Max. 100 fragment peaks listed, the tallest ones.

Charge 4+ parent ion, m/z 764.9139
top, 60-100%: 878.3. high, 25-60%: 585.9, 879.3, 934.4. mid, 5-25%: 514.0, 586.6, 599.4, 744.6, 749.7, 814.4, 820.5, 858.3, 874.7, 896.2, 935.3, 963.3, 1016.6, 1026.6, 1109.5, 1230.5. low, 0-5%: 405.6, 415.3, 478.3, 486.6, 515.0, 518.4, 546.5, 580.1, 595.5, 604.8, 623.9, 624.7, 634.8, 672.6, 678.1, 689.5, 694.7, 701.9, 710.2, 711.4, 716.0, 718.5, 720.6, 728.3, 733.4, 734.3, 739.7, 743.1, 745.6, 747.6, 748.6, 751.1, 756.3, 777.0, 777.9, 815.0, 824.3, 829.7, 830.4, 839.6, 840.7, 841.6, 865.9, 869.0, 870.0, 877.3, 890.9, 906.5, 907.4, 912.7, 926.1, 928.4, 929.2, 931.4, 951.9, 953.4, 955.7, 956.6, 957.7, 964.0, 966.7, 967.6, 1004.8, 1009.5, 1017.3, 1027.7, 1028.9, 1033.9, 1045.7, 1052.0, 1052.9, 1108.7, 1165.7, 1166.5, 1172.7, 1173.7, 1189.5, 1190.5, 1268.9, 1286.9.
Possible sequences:
- (cam)-LSNNIEINAYIPGIGHNLQEHSVVLVR (75%)
- another sequence or form (25%)
Measured neutral mass: 3055.626 Da
Marked peaks: 486.6: y4, 585.9: y16+++, 599.4: b5, 728.3: b6, 744.6: y13++, 820.5: y22+++ or y15-H2O++, 829.7: y15++, 878.3: y16++, 896.2: y24+++, 963.3: y26+++, 1009.5: b9-NH3, 1026.6: b9, 1027.7: b9 iso1, 1108.7: y20++

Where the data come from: Sample origin: Staphylococcus aureus subsp. aureus str. Newman. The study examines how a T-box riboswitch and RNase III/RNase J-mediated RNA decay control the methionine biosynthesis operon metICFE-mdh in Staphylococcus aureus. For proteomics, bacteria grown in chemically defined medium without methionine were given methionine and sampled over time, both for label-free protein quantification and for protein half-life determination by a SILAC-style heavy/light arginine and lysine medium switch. Recorded for this sample: strain: Newman; material: cells; medium: chemically defined medium without methionine; treatment: methionine addition after methionine deprivation; dose: 10 mM methionine; time: 60 min after methionine addition; method: Orbitrap Elite, label-free. The peptides come from proteins digested with trypsin. Fragmentation = CID. Expect fragment mass errors of up to 0.5 m/z.